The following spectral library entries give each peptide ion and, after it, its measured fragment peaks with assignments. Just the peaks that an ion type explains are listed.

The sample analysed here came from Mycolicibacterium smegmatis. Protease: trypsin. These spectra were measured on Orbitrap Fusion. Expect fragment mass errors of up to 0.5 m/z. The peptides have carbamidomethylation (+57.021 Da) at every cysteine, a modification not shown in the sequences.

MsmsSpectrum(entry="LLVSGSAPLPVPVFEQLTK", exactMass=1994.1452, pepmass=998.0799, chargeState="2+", peakList=[(199.23, 417, "a2"), (227.17, 721, "b2"), (308.19, 156, "b3-H2O"), (326.33, 249, "b3"), (395.24, 170, "b4-H2O"), (470.25, 150, "b5"), (489.37, 237, "y4"), (529.30, 317, "a6"), (557.28, 90, "b6"), (601.36, 178, "y5-NH3"), (610.32, 134, "b7-H2O"), (618.25, 110, "y5"), (628.33, 102, "b7"), (765.32, 293, "y6"), (766.29, 106, "y6 isotope"), (961.53, 970, "y8"), (962.54, 456, "y8 isotope"), (1157.53, 934, "y10"), (1158.64, 414, "y10 isotope"), (1270.81, 160, "y11"), (1367.88, 999, "y12"), (1368.87, 306, "y12 isotope")])
Conf.: 0.99